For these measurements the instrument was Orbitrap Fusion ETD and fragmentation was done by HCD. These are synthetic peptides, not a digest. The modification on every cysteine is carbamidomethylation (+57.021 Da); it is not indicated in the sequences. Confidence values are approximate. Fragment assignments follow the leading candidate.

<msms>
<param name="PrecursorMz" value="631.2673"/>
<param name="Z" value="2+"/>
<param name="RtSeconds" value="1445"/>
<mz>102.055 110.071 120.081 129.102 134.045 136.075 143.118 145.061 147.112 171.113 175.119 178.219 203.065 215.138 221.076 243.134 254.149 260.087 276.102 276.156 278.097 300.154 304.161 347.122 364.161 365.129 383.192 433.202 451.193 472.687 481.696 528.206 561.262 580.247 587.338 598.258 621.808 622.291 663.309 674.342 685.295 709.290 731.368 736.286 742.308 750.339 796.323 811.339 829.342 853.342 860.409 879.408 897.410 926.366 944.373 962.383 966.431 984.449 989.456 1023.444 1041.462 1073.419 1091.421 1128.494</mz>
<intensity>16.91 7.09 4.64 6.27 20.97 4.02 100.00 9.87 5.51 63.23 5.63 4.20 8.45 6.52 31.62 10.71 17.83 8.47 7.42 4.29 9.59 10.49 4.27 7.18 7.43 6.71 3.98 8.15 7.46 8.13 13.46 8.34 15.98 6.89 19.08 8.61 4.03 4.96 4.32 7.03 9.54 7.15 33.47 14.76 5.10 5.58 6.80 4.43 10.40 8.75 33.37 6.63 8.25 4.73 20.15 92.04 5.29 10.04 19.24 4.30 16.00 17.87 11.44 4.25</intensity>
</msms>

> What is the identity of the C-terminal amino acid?
D (aspartate).

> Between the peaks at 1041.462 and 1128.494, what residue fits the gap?
Gap: 87.032 | Match: serine (S) | Residue mass: 87.032

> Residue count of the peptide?
12 residues.

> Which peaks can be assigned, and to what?
* 134.045 = y1 +D
* 221.076 = y2 +S
* 278.097 = y3 +G
* 365.129 = y4 +S
* 736.286 = y7 +HSF
* 962.383 = y9 +PE
* 481.696 = y9 2+
* 1091.421 = y10 +E
* 171.113 = b2 +GL
* 300.154 = b3 +E
* 663.309 = b6 +PEH
* 750.339 = b7 +S
* 897.410 = b8 +F
* 984.449 = b9 +S
* 1041.462 = b10 +G
* 1128.494 = b11 +S
* 203.065 = y2-H2O
* 260.087 = y3-H2O
* 347.122 = y4-H2O
* 944.373 = y9-H2O
* 472.687 = y9-H2O 2+
* 1073.419 = y10-H2O
* 879.408 = b8-H2O
* 966.431 = b9-H2O
* 1023.444 = b10-H2O
* 143.118 = a2
* 145.061 = SG internal
* 215.138 = LE-CO internal
* 243.134 = LE internal
* 364.161 = PEH internal
* 451.193 = PEHS internal
* 598.258 = PEHSF internal
* 685.295 = PEHSFS internal
* 102.055 = E immonium
* 110.071 = H immonium
* 120.081 = F immonium

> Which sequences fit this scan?
#1 GLEPEHSFSGSD [90%]

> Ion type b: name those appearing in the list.
b2, b3, b6, b7, b8, b9, b10 and b11.

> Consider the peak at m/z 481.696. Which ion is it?
The identity of the m/z 481.696 peak is y9 2+: the last 9 residues (PEHSFSGSD), charge 2+.